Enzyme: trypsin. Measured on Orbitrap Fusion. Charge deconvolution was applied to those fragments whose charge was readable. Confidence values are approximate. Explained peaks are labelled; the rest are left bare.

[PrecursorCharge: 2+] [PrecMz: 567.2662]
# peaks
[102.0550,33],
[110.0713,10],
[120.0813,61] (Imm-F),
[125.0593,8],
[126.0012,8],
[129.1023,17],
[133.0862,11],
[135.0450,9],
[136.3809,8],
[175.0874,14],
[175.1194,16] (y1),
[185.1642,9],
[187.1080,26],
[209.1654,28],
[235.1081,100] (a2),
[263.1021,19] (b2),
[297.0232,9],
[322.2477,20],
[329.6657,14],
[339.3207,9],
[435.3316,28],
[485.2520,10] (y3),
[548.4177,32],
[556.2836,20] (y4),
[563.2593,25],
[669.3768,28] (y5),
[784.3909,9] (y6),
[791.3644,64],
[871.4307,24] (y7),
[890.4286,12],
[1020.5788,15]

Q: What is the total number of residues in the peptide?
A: Number of residues: 9.

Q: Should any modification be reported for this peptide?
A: None to report.

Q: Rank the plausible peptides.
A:
1) DFSDLAFYR (99%)

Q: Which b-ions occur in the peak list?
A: b2.

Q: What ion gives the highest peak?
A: The peak at m/z 235.1081 belongs to a2, i.e. the first 2 residues (DF), charge 1+, minus CO.

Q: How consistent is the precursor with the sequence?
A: Theoretical m/z 567.2667; mass error -0.9 ppm.